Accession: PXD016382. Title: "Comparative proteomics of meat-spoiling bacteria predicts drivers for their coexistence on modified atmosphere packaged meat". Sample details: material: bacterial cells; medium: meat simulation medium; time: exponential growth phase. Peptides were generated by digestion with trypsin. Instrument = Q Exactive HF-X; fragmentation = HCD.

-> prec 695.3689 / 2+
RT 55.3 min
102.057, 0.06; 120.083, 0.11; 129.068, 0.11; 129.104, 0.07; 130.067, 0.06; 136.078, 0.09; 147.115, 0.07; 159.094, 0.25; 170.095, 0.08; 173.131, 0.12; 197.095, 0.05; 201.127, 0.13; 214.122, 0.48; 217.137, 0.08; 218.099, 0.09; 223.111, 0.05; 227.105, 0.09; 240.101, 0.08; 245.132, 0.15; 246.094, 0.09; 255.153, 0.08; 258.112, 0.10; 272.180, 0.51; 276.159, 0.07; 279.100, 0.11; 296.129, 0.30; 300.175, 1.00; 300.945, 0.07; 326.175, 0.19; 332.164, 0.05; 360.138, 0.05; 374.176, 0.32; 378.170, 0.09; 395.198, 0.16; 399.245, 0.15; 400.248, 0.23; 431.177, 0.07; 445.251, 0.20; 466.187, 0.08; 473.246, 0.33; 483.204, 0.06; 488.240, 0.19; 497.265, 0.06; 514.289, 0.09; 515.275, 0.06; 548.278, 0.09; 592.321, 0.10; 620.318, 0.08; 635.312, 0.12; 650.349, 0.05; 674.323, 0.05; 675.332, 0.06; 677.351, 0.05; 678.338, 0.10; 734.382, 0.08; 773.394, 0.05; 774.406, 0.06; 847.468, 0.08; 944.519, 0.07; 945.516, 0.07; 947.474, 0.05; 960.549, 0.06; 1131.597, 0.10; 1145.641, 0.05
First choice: SILEDMVNQVGGK [25%]
Matched peaks: [(147.115, "y1"), (173.131, "a2"), (201.127, "b2"), (947.474, "y9")]